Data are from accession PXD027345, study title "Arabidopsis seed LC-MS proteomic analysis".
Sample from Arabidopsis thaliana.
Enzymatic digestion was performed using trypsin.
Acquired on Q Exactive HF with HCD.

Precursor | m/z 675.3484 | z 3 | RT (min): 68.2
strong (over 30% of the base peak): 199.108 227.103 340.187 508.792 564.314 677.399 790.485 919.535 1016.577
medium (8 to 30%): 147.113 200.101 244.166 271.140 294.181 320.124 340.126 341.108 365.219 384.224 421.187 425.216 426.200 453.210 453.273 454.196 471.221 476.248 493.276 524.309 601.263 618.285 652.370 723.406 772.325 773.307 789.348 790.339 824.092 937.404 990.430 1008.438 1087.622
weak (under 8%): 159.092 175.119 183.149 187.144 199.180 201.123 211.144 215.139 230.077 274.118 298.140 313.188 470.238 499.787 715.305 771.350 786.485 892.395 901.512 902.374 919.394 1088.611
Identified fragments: {"y(9)": 1016.577, "internal PE": 227.103, "y(9)^2+": 508.792, "y(7)": 790.485, "y(6)": 677.399, "y(5)": 564.314, "y(8)": 919.535, "internal PE-28": 199.108, "internal PEI": 340.187, "b(7)": 790.339, "y(3)": 365.219, "y(1)": 147.113, "b(4)-17": 454.196, "y(4)": 493.276, "y(2)": 294.181, "b(9)": 1008.438, "b(8)": 937.404, "b(4)": 471.221, "b(9)-18": 990.430, "b(7)-18": 772.325, "b(3)-17": 341.108, "b(5)-17": 601.263, "internal PEILAQ": 652.370, "b(7)-17": 773.307, "internal AQA": 271.140, "internal LAQA": 384.224, "b(3)-18": 340.126, "internal PEIL": 453.273, "y(10)": 1087.622, "internal PEILA": 524.309, "internal AQ": 200.101, "b(4)-18": 453.210, "internal FN(deam)G": 320.124, "b(5)": 618.285, "y(4)-17": 476.248, "internal LAQ": 313.188, "internal APE": 298.140, "y(9)-18^2+": 499.787, "b(6)-18": 715.305, "b(8)-18": 919.394, "internal N(deam)N": 230.077, "y(8)-18": 901.512}
ID: QN(deam)NIFN(deam)GFAPEILAQAFK, low; or QNN(deam)IFN(deam)GFAPEILAQAFK, low
These differ only in where the modification sits.
Organism: Arabidopsis thaliana; Neutral mass: 2023.023 Da